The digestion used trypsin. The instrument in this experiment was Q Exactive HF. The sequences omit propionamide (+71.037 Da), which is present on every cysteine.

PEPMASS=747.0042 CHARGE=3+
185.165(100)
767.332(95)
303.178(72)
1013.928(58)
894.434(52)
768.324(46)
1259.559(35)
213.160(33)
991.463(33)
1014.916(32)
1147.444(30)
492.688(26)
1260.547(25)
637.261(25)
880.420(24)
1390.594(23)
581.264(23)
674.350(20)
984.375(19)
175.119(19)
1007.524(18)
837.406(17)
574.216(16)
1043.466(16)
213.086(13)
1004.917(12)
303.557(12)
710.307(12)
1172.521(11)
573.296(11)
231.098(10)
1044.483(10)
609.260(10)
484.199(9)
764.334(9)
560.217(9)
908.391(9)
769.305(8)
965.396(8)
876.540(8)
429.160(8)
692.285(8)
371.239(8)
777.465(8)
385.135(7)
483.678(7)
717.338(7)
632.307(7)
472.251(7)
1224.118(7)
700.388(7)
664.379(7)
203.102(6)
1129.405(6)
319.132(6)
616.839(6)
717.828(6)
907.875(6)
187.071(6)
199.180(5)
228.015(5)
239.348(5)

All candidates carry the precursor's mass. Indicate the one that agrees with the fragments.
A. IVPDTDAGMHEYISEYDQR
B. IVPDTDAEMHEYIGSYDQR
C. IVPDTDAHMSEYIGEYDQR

Answer: C

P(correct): 99%
Assigned peaks: a2 = 185.165, y6 = 767.332, y2 = 303.178, y17^2 = 1013.928, y10 = 1259.559, b2 = 213.160, int PDTDAH = 637.261, y7 = 880.420, y11 = 1390.594, y4 = 581.264, y1 = 175.119, y8 = 1043.466, int PD = 213.086, y17-H2O^2 = 1004.917, y5 = 710.307, y9 = 1172.521, y12^2 = 764.334, y16^2 = 965.396, int PDTD = 429.160, y15^2 = 907.875, int DA = 187.071